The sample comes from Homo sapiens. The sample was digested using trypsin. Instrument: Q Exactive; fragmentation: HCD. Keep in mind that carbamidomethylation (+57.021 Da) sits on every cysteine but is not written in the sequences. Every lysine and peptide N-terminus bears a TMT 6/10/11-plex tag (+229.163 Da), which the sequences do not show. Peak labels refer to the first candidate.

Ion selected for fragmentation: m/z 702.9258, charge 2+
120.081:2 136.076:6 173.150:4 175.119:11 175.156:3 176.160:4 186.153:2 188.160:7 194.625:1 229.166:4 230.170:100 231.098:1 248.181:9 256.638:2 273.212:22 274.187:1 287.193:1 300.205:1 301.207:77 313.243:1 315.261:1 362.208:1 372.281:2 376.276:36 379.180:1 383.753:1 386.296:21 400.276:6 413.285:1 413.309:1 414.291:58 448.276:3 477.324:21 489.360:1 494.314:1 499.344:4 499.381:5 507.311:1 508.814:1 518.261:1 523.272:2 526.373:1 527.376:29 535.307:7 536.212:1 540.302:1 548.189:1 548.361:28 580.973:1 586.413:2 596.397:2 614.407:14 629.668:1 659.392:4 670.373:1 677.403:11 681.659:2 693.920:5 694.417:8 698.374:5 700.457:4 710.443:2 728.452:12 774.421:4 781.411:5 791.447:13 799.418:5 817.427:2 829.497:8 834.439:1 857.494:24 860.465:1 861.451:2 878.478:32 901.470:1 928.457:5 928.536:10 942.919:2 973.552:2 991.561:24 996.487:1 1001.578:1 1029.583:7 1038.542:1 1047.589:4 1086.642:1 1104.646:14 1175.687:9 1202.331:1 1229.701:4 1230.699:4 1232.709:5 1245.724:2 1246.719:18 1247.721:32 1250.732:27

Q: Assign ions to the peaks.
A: intact tag 230.170, a1 273.212, b1 301.207, y1 376.276, a2 386.296, b2 414.291, y2 477.324, a3 499.381, b3 527.376, y3 548.361, a4 586.413, b4-H2O 596.397, b4 614.407, y4-H2O 659.392, y4 677.403, p-H2O²⁺ 693.920, p-NH3²⁺ 694.417, a5 700.457, b5-H2O 710.443, b5 728.452, y5-NH3 774.421, y5 791.447, a6 829.497, b6 857.494, y6-H2O 860.465, y6-NH3 861.451, y6 878.478, b7 928.536, y7-H2O 973.552, y7 991.561, a8 1001.578, b8 1029.583, y8-H2O 1086.642, y8 1104.646

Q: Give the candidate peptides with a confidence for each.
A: AILSNEATK [0.99]

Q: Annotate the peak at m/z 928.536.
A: Assignment for m/z 928.536: b7, i.e. the first 7 residues (AILSNEA), charge 1+.

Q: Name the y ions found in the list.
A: y1, y2, y3, y4, y5, y6, y7 and y8.